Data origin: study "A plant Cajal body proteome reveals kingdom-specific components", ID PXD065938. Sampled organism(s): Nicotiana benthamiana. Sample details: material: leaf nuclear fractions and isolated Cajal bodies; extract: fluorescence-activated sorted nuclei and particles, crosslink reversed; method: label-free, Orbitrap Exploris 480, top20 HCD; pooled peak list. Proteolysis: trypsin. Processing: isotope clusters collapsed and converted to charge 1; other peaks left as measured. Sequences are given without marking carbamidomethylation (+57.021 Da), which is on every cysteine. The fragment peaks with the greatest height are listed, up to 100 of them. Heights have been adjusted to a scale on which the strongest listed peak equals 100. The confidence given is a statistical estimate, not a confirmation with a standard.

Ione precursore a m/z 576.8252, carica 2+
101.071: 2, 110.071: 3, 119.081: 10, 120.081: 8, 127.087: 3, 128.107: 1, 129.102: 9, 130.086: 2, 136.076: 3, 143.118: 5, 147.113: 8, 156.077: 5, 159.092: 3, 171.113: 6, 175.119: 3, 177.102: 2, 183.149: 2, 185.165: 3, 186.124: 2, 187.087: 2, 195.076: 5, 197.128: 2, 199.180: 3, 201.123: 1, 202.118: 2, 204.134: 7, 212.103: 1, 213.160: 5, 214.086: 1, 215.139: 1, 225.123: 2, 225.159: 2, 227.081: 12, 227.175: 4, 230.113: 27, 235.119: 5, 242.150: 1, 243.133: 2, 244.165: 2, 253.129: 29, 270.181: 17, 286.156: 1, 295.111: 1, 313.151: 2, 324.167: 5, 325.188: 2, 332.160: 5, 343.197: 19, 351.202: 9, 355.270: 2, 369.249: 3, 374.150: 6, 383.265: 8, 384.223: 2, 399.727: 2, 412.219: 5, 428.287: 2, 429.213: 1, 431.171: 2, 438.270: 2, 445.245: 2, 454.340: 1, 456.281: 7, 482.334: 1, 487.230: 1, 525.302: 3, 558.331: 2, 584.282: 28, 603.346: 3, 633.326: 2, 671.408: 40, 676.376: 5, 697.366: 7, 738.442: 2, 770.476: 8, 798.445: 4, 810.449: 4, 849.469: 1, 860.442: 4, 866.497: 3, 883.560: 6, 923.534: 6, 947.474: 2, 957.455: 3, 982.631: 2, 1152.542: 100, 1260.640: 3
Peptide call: TQLLIPYAPH (high)
Elemental formula: C55H85N13O14 | Monoisotopic mass: 1151.6339 Da | Precursor mass error: +1.7 ppm | Explained intensity: 31% | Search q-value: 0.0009 | Stretches of unproven order: T1-Q2
Annotation: 253.129: y2; 584.282: y5; 230.113: b2; 343.197: b3; 697.366: y6; 456.281: b4; 923.534: y8; 156.077: y1; 235.119: y2-H2O; 332.160: internal PYA; 324.167: y3; 810.449: y7; 110.071: Imm-H; 136.076: Imm-Y; 101.071: Imm-Q; 445.245: internal IPYA; 428.287: a4; 438.270: b4-H2O; 202.118: a2; 325.188: b3-H2O; 212.103: b2-H2O; 487.230: y4; 429.213: internal PYAP